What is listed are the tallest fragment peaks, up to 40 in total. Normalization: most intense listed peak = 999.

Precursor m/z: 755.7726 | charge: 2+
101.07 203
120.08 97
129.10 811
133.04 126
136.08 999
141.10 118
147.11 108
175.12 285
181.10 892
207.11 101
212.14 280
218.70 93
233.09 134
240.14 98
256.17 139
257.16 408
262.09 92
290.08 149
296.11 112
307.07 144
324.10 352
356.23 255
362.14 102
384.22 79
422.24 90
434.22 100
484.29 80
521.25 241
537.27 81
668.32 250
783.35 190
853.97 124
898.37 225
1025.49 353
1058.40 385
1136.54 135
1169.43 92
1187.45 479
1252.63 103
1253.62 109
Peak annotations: 175.12 = y1 | 434.22 = y3 | 521.25 = y4 | 668.32 = y5 | 783.35 = y6 | 898.37 = y7 | 1058.40 = y8 | 1187.45 = y9 | 324.10 = b2 | 257.16 = y2-NH3 | 1169.43 = y9-H2O | 296.11 = a2 | 262.09 = internal C[Carbamidomethyl]E-CO | 290.08 = internal C[Carbamidomethyl]E | 120.08 = imm. F | 133.04 = imm. C(cam) | 136.08 = imm. Y
Candidate: YC[Carbamidomethyl]EC[Carbamidomethyl]DDFSC[Carbamidomethyl]VR
Match confidence: 99%
Modifications: carbamidomethylation on C2, carbamidomethylation on C4 and carbamidomethylation on C9
Theoretical neutral mass: 1509.5323 Da
Mass error: -1.1 ppm
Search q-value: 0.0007
Residues whose order the peaks leave open: Y1-C2, C9-V10

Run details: organism=Homo sapiens. The study characterises the protein composition of HDL particles isolated from plasma of non-diabetic hemodialysis patients and compares it with HDL from healthy potential kidney donors. Label-free quantification identifies HDL proteins that are more or less abundant in hemodialysis patients. Experimental condition: material: HDL from plasma; clinical group: healthy control (potential kidney donor). The protease used was trypsin. The instrument in this experiment was Q Exactive.